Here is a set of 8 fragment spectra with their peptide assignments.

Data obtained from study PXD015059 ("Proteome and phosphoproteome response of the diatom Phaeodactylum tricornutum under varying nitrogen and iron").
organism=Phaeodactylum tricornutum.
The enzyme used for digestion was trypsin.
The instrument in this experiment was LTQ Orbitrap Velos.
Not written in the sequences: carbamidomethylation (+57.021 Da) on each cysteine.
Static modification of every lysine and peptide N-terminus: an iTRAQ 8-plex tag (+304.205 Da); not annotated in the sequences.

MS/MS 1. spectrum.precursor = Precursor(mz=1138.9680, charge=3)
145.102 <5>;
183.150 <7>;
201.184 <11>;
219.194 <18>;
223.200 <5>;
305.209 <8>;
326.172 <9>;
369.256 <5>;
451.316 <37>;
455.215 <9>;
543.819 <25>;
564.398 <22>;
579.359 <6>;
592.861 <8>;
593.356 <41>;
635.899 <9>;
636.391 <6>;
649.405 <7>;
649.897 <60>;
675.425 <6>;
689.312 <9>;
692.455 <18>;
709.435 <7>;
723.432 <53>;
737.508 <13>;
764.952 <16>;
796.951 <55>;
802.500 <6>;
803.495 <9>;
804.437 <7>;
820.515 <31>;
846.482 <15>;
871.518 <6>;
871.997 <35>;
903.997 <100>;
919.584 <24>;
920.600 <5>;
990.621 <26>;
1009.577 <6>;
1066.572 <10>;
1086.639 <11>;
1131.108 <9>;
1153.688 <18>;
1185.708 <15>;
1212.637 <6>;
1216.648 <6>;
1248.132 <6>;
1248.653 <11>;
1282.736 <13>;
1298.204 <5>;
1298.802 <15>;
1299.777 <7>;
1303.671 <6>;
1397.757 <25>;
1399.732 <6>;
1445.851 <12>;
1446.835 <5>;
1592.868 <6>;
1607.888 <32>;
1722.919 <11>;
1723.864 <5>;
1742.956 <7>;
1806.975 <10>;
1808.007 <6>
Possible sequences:
1. KGYEVLFM(ox)VDPIDEYAVQQLK via the M+1 peak (confidence 0.99)
Formula: C136[13C]21H249N34[15N]3O44S
Calculated monoisotopic mass: 3412.8720 Da
Share of listed intensity explained: 78%
Cleavages seen: 17 of 20
Source protein: Heat shock protein 90 (Q5DK78)
Taxon: Phaeodactylum tricornutum
Measured neutral mass: 3413.882 Da (M+1 peak)
Labelled peaks:
- 903.997: b10^2
- 649.897: b6^2
- 796.951: b8^2
- 723.432: b7^2
- 593.356: b5^2
- 451.316: y1
- 1607.888: y11
- 820.515: y4
- 990.621: y6
- 543.819: b4^2
- 1397.757: y9
- 919.584: y5
- 564.398: y2
- 692.455: y3
- 1153.688: y7
- 846.482: b9^2
- 1298.802: b6
- 1185.708: b5
- 1282.736: y8
- 737.508: b1
- 1445.851: b7
- 1722.919: y12
- 1086.639: b4
- 1806.975: b10
- 1066.572: b13^2
- 455.215: int(PIDE)
- 1131.108: b14^2
- 326.172: int(DPI)
- 689.312: int(PIDEYA)
- 803.495: y4-NH3
- 305.209: whole tag
- 804.437: y11^2
- 1212.637: b15^2
- 1592.868: b8
- 802.500: y4-H2O
- 675.425: y3-NH3
- 1248.132: b16^2
- 369.256: b1^2

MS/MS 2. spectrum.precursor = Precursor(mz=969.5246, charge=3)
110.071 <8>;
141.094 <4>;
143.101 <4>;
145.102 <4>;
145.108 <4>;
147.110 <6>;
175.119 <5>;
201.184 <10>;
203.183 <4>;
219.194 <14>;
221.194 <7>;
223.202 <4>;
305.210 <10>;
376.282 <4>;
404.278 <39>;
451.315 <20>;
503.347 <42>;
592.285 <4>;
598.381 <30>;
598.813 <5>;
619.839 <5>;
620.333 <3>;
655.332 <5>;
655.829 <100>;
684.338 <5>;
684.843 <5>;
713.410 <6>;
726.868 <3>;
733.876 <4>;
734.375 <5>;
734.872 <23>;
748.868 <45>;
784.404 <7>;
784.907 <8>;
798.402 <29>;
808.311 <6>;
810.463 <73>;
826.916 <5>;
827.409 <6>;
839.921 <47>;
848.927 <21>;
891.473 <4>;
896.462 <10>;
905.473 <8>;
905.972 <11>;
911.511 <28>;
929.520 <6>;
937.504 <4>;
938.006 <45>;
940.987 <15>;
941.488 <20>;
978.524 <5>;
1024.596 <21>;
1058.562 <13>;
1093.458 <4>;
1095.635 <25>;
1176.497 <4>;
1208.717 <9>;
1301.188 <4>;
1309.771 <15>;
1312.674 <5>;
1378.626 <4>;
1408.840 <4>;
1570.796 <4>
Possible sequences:
1. VVPAEEEHDWVTLALTPDFK via the M+2 peak (confidence 0.99)
Formula: C120[13C]14H206N30[15N]2O39
Calculated monoisotopic mass: 2903.5530 Da
Share of listed intensity explained: 73%
Cleavages seen: 15 of 19
Source protein: isoleucine--tRNA ligase (PTTT1_LOCUS22731, A0A8J9X4S7)
Taxon: Phaeodactylum tricornutum
Measured neutral mass: 2905.552 Da (M+2 peak)
Labelled peaks:
- 655.829: b9^2
- 810.463: y4
- 839.921: b12-H2O^2
- 748.868: b10^2
- 503.347: b2
- 404.278: b1
- 598.381: y2
- 798.402: b11^2
- 911.511: y5
- 1095.635: y7
- 1024.596: y6
- 848.927: b12^2
- 451.315: y1
- 941.488: b14^2 M+1
- 940.987: b14^2
- 1309.771: y9
- 1058.562: b7
- 905.972: b13^2 M+1
- 305.210: whole tag
- 896.462: b13-H2O^2
- 1208.717: y8
- 110.071: imm. H
- 905.473: b13^2
- 713.410: y3
- 929.520: b6
- 376.282: a1
- 1408.840: y10

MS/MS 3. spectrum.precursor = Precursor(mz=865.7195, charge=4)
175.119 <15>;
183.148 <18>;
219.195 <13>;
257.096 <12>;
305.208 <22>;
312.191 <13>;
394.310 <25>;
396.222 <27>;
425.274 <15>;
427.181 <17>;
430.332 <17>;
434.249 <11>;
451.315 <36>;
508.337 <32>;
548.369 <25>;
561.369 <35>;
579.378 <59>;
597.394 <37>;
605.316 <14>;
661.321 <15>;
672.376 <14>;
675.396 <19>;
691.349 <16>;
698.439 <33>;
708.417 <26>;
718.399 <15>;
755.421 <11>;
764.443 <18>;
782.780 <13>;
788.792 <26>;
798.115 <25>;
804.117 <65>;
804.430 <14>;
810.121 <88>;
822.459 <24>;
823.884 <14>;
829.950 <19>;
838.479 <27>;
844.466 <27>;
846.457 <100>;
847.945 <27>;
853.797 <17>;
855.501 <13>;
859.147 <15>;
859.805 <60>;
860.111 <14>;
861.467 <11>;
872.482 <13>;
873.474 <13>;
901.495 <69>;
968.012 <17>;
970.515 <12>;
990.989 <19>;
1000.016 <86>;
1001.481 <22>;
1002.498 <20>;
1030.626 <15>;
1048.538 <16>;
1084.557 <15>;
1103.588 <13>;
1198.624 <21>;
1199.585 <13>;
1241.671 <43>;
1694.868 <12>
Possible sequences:
1. DANLQPIGQPTLLVPAEELANDFEAGK via the M+1 peak (confidence 0.90)
Formula: C140[13C]14H248N38[15N]2O49
Calculated monoisotopic mass: 3457.8554 Da
Share of listed intensity explained: 29%
Cleavages seen: 12 of 26
Source protein: peptidylprolyl isomerase (PHATRDRAFT_bd1648, B7S404)
Taxon: Phaeodactylum tricornutum
Measured neutral mass: 3458.849 Da (M+1 peak)
Labelled peaks:
- 846.457: b5
- 579.378: y3
- 1241.671: b9
- 451.315: y1
- 508.337: y2
- 847.945: y13^2
- 396.222: int(QPIG)
- 708.417: y4
- 427.181: int(PAEE)
- 425.274: int(PTLL)
- 1084.557: y7
- 718.399: b4
- 605.316: b3
- 312.191: int(PTL)
- 855.501: y5
- 1694.868: y13
- 970.515: y6

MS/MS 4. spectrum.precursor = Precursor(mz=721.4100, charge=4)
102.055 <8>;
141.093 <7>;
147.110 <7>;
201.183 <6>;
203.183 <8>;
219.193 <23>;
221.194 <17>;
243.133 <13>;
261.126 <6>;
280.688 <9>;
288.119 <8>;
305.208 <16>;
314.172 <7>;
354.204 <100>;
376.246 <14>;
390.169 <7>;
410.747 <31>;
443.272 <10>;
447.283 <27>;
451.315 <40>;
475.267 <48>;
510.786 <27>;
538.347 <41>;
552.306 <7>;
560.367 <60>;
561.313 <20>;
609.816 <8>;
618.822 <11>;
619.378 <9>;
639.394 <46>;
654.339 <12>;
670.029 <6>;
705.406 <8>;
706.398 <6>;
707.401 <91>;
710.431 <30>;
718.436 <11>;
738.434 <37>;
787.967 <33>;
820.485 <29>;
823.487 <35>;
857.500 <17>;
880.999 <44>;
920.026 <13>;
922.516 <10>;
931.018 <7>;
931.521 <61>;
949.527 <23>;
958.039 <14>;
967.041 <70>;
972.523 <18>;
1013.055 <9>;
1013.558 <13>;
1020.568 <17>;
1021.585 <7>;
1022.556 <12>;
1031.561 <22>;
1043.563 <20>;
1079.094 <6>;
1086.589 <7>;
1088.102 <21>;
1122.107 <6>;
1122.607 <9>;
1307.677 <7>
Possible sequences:
1. AALM(ox)LEATDAVKADFATSK via the M+1 peak (confidence 0.99)
Formula: C106[13C]21H213N30[15N]3O39S
Calculated monoisotopic mass: 2880.6035 Da
Share of listed intensity explained: 71%
Cleavages seen: 18 of 18
Source protein: ATP synthase subunit b (PHATR_43841, B5Y4I1)
Taxon: Phaeodactylum tricornutum
Measured neutral mass: 2881.611 Da (M+1 peak)
Labelled peaks:
- 707.401: b4
- 967.041: y13^2
- 931.521: y12^2
- 560.367: b3
- 639.394: y3
- 880.999: y11^2
- 538.347: y2
- 451.315: y1
- 738.434: y8^2
- 823.487: y10^2
- 787.967: y9^2
- 710.431: y4
- 820.485: b5
- 447.283: b2
- 949.527: b6
- 1031.561: y14^2
- 1088.102: y15^2
- 1043.563: y7
- 972.523: y6
- 1020.568: b7
- 857.500: y5
- 305.208: whole tag
- 376.246: b1
- 958.039: y13-H2O^2
- 243.133: int(LE)
- 1013.558: b14^2 M+1
- 920.026: b12^2
- 1022.556: y14-H2O^2
- 718.436: int(DAVK)
- 922.516: y12-H2O^2
- 1013.055: b14^2
- 1122.607: b16^2 M+1
- 288.119: int(ATD)
- 102.055: imm. E
- 390.169: int(M(ox)LE)
- 1307.677: b10
- 314.172: int(LEA)
- 1086.589: b15^2
- 1122.107: b16^2
- 261.126: int(LM(ox))
- 1079.094: y15-H2O^2

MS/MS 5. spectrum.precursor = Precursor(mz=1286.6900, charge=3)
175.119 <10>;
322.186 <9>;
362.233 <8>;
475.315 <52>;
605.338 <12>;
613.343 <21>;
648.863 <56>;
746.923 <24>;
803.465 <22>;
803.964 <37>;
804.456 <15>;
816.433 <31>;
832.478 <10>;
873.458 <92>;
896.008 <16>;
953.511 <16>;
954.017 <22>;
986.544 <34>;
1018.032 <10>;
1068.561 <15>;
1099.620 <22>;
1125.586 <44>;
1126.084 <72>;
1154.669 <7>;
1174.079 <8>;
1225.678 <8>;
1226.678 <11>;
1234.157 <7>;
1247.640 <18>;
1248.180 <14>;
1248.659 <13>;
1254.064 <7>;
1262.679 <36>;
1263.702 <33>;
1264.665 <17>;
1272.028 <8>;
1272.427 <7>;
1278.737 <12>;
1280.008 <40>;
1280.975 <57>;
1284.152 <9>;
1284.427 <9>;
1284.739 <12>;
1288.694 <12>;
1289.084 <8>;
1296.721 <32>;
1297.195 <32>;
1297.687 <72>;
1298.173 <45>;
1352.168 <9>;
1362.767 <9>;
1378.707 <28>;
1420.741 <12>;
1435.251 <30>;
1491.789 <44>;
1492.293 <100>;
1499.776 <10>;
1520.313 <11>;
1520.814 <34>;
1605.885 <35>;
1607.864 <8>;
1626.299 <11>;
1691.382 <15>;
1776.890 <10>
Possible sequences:
1. GIPTSVSAHAAPVLGQDETNPFVYLLGPNPSVFR via the M+3 peak (confidence 0.99)
Formula: C169[13C]7H272N45[15N]O51
Calculated monoisotopic mass: 3854.0310 Da
Share of listed intensity explained: 75%
Cleavages seen: 20 of 33
Source protein: Uncharacterized protein (PHATRDRAFT_50592, B7GEL9)
Taxon: Phaeodactylum tricornutum
Measured neutral mass: 3857.048 Da (M+3 peak)
Labelled peaks:
- 1492.293: b26^2 M+1
- 873.458: y8
- 1126.084: b20^2 M+1
- 1297.687: b23^2 M+1
- 648.863: b11^2
- 475.315: b2
- 1125.586: b20^2
- 1491.789: b26^2
- 1280.008: precursor-NH3^3
- 803.964: b14^2 M+1
- 1262.679: y11
- 1605.885: y14
- 986.544: y9
- 1520.814: b27^2 M+1
- 1297.195: b23^2
- 1296.721: b11
- 816.433: y7
- 1435.251: b25^2
- 1378.707: b24^2
- 746.923: b13^2
- 803.465: b14^2
- 1099.620: y10
- 954.017: b17^2 M+1
- 613.343: b10^2
- 1247.640: b22^2
- 953.511: b17^2
- 896.008: b16^2
- 1068.561: b19^2
- 605.338: y5
- 1226.678: b10 M+1
- 1520.313: b27^2
- 175.119: y1
- 1018.032: b18^2
- 322.186: y2
- 362.233: b1
- 1225.678: b10

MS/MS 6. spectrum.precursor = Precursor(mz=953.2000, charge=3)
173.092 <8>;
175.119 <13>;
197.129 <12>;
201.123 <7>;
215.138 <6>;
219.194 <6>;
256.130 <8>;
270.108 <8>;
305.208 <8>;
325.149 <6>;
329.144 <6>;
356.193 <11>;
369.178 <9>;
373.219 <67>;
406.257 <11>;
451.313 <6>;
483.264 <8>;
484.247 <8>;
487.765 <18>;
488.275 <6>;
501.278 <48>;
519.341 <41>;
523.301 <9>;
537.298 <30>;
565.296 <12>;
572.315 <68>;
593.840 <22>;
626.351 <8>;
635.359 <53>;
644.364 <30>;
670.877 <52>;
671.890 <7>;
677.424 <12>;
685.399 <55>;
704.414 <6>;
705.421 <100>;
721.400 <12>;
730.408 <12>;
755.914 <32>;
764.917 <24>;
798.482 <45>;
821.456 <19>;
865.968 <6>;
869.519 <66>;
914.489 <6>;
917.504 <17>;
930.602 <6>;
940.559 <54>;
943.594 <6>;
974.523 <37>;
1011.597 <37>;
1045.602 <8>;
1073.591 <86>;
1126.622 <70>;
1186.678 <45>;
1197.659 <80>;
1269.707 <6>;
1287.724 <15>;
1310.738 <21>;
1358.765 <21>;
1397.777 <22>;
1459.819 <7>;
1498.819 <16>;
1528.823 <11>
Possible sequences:
1. TLWPDGVLTATSLADAAALLAQPTR via the M+1 peak (confidence 0.99)
Formula: C121[13C]7H210N33[15N]O39
Calculated monoisotopic mass: 2855.5700 Da
Share of listed intensity explained: 74%
Cleavages seen: 22 of 24
Source protein: dihydrofolate reductase (PTTT1_LOCUS4579, A0A8J9SVR0)
Taxon: Phaeodactylum tricornutum
Measured neutral mass: 2856.578 Da (M+1 peak)
Labelled peaks:
- 705.421: b3
- 1073.591: b7
- 1197.659: y12
- 1126.622: y11
- 572.315: y5
- 373.219: y3
- 869.519: y8
- 685.399: y6
- 940.559: y9
- 501.278: y4
- 798.482: y7
- 1186.678: b8
- 519.341: b2
- 1011.597: y10
- 974.523: b6
- 1397.777: y14
- 1310.738: y13
- 1358.765: b10
- 917.504: b5
- 1498.819: y15
- 1287.724: b9
- 175.119: y1
- 197.129: int(LT-H2O)
- 677.424: a3
- 356.193: y3-NH3
- 406.257: b1
- 1528.823: b12-H2O
- 369.178: int(PDGV)
- 270.108: int(PDG)
- 1045.602: a7
- 484.247: y4-NH3
- 483.264: y4-H2O
- 173.092: int(TA)
- 201.123: int(SL)
- 1459.819: b11
- 1269.707: b9-H2O
- 215.138: int(LT)
- 329.144: int(ADAA)

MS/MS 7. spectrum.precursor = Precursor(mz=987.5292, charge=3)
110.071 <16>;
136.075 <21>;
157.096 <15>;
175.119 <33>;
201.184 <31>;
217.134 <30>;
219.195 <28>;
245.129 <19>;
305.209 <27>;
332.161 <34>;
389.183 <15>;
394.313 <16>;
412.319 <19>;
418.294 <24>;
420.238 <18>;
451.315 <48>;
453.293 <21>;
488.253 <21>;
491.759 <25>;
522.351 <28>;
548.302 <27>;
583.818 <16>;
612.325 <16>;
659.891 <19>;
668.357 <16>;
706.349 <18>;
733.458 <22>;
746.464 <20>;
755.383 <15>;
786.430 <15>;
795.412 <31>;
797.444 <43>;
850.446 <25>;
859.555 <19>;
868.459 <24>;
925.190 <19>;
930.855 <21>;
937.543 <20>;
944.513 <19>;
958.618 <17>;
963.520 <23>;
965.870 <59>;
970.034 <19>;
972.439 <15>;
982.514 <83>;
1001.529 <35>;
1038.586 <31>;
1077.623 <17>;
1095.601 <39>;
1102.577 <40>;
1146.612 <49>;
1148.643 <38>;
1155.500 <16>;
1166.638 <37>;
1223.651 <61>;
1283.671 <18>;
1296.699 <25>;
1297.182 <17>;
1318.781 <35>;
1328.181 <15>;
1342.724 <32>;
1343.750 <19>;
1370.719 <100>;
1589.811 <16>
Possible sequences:
1. DTFSLGGLAGFPFSGVTGFGAM(ox)AK via the M+1 peak (confidence 0.99)
Formula: C122[13C]14H207N31[15N]2O38S
Calculated monoisotopic mass: 2958.5411 Da
Share of listed intensity explained: 53%
Cleavages seen: 15 of 23
Source protein: Limiting CO2-inducible protein B/C beta carbonyic anhydrase domain-containing protein (pt43233, A0A173LZ50)
Taxon: Phaeodactylum tricornutum
Measured neutral mass: 2959.566 Da (M+1 peak)
Labelled peaks:
- 1370.719: b11
- 982.514: b7
- 1223.651: b10
- 1146.612: y21^2
- 451.315: y1
- 797.444: y5
- 1102.577: y8
- 1095.601: b8
- 1166.638: b9
- 1001.529: y7
- 332.161: int(PFS)
- 1342.724: a11
- 795.412: y13^2
- 1038.586: y8-CH4SO
- 217.134: int(FP-CO)
- 522.351: y2
- 305.209: whole tag
- 850.446: b5-H2O
- 868.459: b5
- 245.129: int(FP)
- 944.513: y6
- 420.238: b1
- 668.357: b3
- 1589.811: y13
- 157.096: int(GV)
- 755.383: b4
- 389.183: int(PFSG)

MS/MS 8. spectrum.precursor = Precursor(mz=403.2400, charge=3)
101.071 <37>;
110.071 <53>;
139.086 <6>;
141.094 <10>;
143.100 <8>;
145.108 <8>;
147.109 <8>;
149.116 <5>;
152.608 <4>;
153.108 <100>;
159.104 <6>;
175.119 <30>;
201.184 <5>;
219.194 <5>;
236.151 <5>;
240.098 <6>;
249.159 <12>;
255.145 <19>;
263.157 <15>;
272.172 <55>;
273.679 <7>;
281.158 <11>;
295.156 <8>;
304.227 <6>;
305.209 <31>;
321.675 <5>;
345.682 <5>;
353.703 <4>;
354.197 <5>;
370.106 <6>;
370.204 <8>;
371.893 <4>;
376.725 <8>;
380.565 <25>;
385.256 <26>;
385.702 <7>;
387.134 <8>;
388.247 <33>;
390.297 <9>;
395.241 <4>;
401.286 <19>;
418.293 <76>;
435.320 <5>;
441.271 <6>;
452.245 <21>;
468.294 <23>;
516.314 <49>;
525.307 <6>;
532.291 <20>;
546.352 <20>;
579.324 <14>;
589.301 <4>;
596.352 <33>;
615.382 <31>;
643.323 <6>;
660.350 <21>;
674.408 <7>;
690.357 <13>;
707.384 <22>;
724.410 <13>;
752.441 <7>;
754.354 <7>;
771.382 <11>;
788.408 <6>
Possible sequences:
1. LQQM(ox)IPR via the M+2 peak (confidence 0.99)
Formula: C45[13C]7H92N15[15N]O14S
Calculated monoisotopic mass: 1204.6905 Da
Share of listed intensity explained: 38%
Cleavages seen: 6 of 6
Source protein: Argininosuccinate lyase (PHATRDRAFT_34526, B7FV31)
Taxon: Phaeodactylum tricornutum
Measured neutral mass: 1206.698 Da (M+2 peak)
Labelled peaks:
- 418.293: b1
- 272.172: y2
- 101.071: imm. Q
- 596.352: y5-CH4SO
- 175.119: y1
- 385.256: y3
- 468.294: y4-CH4SO
- 660.350: y5
- 546.352: b2
- 532.291: y4
- 255.145: y2-NH3
- 724.410: y6-CH4SO
- 771.382: y6-NH3
- 674.408: b3
- 643.323: y5-NH3
- 788.408: y6